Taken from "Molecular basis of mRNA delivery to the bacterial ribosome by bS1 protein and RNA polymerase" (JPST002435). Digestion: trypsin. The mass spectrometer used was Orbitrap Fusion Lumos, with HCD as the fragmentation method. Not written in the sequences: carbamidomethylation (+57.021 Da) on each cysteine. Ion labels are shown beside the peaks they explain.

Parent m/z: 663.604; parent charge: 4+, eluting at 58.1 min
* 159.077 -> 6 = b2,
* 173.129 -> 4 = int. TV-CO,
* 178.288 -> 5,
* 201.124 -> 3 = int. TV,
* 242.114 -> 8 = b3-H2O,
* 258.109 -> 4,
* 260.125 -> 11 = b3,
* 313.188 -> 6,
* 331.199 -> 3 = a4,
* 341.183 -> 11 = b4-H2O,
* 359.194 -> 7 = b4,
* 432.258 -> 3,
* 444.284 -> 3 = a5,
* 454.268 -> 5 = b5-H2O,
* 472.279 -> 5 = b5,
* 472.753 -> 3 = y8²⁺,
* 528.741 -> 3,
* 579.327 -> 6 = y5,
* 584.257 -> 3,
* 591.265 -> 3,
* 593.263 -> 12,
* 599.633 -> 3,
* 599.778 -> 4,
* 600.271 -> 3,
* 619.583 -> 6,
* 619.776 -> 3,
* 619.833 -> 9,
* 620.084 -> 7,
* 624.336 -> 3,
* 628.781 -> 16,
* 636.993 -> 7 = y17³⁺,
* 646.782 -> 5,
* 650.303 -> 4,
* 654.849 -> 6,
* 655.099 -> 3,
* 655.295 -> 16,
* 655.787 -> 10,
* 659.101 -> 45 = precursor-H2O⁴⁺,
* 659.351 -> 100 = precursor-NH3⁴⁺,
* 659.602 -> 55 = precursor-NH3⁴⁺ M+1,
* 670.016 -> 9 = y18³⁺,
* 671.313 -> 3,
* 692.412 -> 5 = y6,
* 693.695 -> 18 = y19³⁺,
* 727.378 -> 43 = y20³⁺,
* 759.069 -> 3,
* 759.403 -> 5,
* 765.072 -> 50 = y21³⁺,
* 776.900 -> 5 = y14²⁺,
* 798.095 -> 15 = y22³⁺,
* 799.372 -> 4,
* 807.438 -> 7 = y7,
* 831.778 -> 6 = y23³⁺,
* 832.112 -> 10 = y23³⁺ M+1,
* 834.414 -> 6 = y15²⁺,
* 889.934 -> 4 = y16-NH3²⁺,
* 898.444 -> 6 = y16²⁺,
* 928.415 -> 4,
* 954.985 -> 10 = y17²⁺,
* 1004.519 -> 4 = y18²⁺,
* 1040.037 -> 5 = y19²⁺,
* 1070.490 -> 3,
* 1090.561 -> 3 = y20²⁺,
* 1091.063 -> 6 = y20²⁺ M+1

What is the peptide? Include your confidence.
- TGTVLTAVLQDHGTLAEHDIYIAGR - 99%

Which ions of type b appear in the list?
b2, b3, b4 and b5.

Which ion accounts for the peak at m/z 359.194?
You are looking at b4 at m/z 359.194, which corresponds to the first 4 residues (TGTV), charge 1+.

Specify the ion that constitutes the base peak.
That's precursor-NH3⁴⁺ at m/z 659.351, in other words the whole peptide after loss of ammonia.

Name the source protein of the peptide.
NAD(P)H-flavin reductase (fre, P0AEN3), residues 179 to 203.